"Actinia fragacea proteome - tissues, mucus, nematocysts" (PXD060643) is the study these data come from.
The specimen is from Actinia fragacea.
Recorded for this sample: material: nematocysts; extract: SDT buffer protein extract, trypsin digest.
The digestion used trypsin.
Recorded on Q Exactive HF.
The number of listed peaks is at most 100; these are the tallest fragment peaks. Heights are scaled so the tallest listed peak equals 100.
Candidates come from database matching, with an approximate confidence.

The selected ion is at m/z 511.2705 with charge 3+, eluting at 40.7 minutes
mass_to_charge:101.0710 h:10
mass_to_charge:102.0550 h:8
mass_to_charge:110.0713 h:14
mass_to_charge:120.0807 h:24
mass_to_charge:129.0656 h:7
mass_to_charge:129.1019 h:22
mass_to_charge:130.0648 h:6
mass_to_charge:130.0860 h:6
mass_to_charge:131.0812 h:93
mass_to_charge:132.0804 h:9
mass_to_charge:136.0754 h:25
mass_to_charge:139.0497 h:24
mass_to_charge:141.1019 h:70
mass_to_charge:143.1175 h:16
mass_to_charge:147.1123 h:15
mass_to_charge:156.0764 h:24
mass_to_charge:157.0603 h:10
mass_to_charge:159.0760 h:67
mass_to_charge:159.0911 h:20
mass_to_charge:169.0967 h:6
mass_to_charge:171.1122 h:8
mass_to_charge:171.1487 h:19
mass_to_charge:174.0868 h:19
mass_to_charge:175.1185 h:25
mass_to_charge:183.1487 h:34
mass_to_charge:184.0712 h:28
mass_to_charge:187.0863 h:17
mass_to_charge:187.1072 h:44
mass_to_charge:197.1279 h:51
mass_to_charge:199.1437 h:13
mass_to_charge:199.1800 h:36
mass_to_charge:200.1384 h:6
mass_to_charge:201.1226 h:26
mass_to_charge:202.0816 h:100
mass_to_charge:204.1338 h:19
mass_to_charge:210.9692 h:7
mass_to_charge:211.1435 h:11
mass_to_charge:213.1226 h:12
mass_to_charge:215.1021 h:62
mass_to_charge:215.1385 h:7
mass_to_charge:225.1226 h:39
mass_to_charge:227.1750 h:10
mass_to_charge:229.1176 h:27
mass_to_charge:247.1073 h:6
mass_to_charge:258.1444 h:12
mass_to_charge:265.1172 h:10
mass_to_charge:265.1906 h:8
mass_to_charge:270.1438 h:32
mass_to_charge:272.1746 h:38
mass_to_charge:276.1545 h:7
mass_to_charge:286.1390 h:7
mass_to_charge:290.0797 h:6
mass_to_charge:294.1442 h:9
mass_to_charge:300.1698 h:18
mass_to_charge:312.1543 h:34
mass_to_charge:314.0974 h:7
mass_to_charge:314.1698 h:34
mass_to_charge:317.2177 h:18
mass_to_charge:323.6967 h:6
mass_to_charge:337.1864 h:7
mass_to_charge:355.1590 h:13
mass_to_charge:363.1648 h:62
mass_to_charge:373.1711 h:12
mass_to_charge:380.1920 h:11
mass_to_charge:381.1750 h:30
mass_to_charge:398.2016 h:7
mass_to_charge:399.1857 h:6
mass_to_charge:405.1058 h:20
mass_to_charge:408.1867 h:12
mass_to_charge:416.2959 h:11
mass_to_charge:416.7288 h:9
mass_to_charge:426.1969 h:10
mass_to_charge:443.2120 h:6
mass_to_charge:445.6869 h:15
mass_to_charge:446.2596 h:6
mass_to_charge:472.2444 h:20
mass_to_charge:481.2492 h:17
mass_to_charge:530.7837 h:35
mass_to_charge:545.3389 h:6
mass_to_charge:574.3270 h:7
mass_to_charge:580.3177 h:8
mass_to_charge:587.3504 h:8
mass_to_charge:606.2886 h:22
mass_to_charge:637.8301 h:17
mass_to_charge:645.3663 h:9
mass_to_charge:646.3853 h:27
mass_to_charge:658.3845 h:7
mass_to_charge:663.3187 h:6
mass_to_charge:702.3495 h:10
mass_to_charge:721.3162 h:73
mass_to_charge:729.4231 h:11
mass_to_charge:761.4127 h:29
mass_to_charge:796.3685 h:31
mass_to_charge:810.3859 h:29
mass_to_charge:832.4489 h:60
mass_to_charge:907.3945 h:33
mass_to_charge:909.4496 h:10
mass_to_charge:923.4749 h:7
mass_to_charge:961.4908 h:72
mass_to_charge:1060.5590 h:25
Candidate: SAVDVVEADTELKR (confidence 99%)
Modified residues: none; Calculated monoisotopic mass: 1530.7890 Da; Mass error: +0.5 ppm; Backbone bonds with an ion: 11 of 13; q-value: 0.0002; Measured neutral mass: 1530.790 Da; Order not fixed by the main ion series: S1-A2, L12-K13
Annotation:
ion	m/z
immonium E	102.0550
a2	131.0812
b2	159.0760
y1	175.1185
y3-17^2	200.1384
b3	258.1444
int(AVD)	286.1390
int(VDV)	314.1698
y5^2	323.6967
b4-18	355.1590
b4	373.1711
y3	416.2959
y7^2	416.7288
int(DVVE)	443.2120
y8^2	481.2492
y9^2	530.7837
y4	545.3389
y10^2	580.3177
y11^2	637.8301
y5	646.3853
y6	761.4127
y7	832.4489
y8	961.4908
y9	1060.5590